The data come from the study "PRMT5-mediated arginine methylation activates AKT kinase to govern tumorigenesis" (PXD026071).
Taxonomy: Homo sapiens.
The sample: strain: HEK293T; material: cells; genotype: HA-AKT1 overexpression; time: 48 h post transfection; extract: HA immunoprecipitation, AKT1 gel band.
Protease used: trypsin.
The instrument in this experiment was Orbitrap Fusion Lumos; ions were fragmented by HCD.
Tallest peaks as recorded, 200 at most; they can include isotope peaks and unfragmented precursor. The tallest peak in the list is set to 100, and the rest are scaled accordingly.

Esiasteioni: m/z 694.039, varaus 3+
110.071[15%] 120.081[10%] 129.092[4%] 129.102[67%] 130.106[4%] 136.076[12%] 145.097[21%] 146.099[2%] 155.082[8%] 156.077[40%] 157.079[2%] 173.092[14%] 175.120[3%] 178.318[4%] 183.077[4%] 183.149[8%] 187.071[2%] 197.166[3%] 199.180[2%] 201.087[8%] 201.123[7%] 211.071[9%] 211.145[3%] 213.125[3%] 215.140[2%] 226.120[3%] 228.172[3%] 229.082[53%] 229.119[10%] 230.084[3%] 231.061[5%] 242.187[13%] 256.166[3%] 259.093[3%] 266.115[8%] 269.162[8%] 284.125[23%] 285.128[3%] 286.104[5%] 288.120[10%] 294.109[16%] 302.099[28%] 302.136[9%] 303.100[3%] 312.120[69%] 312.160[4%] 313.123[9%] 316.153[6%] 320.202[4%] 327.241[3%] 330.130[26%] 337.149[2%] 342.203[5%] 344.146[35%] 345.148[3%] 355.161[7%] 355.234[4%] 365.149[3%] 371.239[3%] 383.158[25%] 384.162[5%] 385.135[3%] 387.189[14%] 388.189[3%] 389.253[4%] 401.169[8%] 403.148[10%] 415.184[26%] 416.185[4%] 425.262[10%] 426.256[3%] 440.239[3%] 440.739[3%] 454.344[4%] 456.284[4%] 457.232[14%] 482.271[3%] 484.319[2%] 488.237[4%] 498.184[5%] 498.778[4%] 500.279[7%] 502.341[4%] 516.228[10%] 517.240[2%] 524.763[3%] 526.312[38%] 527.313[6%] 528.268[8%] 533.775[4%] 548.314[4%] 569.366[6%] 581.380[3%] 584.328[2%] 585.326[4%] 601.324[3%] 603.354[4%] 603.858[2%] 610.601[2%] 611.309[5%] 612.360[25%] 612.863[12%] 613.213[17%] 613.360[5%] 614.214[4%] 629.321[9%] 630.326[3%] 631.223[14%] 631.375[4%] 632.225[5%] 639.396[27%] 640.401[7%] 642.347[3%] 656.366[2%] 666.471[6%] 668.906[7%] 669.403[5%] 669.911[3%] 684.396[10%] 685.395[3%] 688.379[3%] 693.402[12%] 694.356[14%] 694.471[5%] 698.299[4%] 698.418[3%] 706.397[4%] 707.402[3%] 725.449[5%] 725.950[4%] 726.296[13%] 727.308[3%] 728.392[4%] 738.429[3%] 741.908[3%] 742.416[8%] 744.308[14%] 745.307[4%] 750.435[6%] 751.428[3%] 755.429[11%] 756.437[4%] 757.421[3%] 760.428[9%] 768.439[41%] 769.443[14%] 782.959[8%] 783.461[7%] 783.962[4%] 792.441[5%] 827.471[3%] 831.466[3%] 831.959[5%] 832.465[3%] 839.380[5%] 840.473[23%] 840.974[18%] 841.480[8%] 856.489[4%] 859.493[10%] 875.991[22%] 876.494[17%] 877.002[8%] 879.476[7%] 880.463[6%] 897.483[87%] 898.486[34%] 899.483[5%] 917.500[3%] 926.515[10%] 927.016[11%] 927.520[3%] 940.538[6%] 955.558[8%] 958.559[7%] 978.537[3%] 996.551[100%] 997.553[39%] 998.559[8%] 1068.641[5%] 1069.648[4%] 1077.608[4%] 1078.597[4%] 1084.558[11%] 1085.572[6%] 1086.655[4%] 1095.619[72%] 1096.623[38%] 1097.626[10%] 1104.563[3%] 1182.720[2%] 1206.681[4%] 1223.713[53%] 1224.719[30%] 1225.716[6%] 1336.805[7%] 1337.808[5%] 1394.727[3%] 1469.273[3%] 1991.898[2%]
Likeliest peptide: (+27.99)-EATADDLIKVVEELTRIH
Chance of being right: 90%
Alternatives: nothing close
Mods: formylation on the N-terminus | Calculated mass: 2079.0848 Da | Organism: Homo sapiens | Neutral mass: 2079.095 Da
Ions assigned: 156.077 is y1+ | 269.162 is y2+ | 425.262 is y3+ | 526.312 is y4+ | 639.396 is y5+ | 320.202 is y5++ | 768.439 is y6+ | 897.483 is y7+ | 996.551 is y8+ | 498.778 is y8++ | 1095.619 is y9+ | 548.314 is y9++ | 1223.713 is y10+ | 612.360 is y10++ | 1336.805 is y11+ | 668.906 is y11++ | 725.449 is y12++ | 782.959 is y13++ | 840.473 is y14++ | 875.991 is y15++ | 584.328 is y15+++ | 926.515 is y16++ | 229.082 is b2+ | 330.130 is b3+ | 401.169 is b4+ | 631.223 is b6+ | 744.308 is b7+ | 1084.558 is b10+ | 750.435 is y6-H2O+ | 879.476 is y7-H2O+ | 880.463 is y7-NH3+ | 440.239 is y7-H2O++ | 978.537 is y8-H2O+ | 1077.608 is y9-H2O+ | 1078.597 is y9-NH3+ | 1206.681 is y10-NH3+ | 603.354 is y10-H2O++ | 831.466 is y14-H2O++ | 831.959 is y14-NH3++ | 211.071 is b2-H2O+ | 312.120 is b3-H2O+ | 383.158 is b4-H2O+ | 498.184 is b5-H2O+ | 613.213 is b6-H2O+ | 726.296 is b7-H2O+ | 839.380 is b8-H2O+ | 533.775 is b10-H2O++ | 201.087 is a2+ | 302.136 is a3+ | 145.097 is int. AT-CO | 155.082 is int. AT-H2O | 173.092 is int. AT | 187.071 is int. AD | 201.123 is int. DL-CO | 215.140 is int. LT | 228.172 is int. KV | 229.119 is int. DL | 231.061 is int. DD | 242.187 is int. IK | 259.093 is int. EE | 288.120 is int. TAD | 302.099 is int. ADD | 327.241 is int. KVV | 342.203 is int. DLI | 344.146 is int. DDL | 371.239 is int. LTR | 403.148 is int. TADD | 415.184 is int. ADDL | 454.344 is int. LIKV | 456.284 is int. KVVE | 457.232 is int. DDLI | 110.071 is imm H | 146.099 is int. AT-CO isotope | 157.079 is y1+ isotope | 230.084 is b2+ isotope | 303.100 is int. ADD isotope | 313.123 is b3-H2O+ isotope | 345.148 is int. DDL isotope | 384.162 is b4-H2O+ isotope | 416.185 is int. ADDL isotope | 440.739 is y7-H2O++ isotope | 527.313 is y4+ isotope | 603.858 is y10-H2O++ isotope | 612.863 is y10++ isotope | 613.360 is y10++ 2nd isotope | 614.214 is b6-H2O+ isotope | 632.225 is b6+ isotope | 640.401 is y5+ isotope | 669.403 is y11++ isotope | 725.950 is y12++ isotope | 745.307 is b7+ isotope | 769.443 is y6+ isotope | 783.461 is y13++ isotope | 783.962 is y13++ 2nd isotope | 832.465 is y14-NH3++ isotope | 840.974 is y14++ isotope | 841.480 is y14++ 2nd isotope | 876.494 is y15++ isotope | 877.002 is y15++ 2nd isotope | 898.486 is y7+ isotope | 899.483 is y7+ 2nd isotope | 927.016 is y16++ isotope | 927.520 is y16++ 2nd isotope | 997.553 is y8+ isotope | 998.559 is y8+ 2nd isotope | 1096.623 is y9+ isotope | 1097.626 is y9+ 2nd isotope | 1224.719 is y10+ isotope | 1225.716 is y10+ 2nd isotope | 1337.808 is y11+ isotope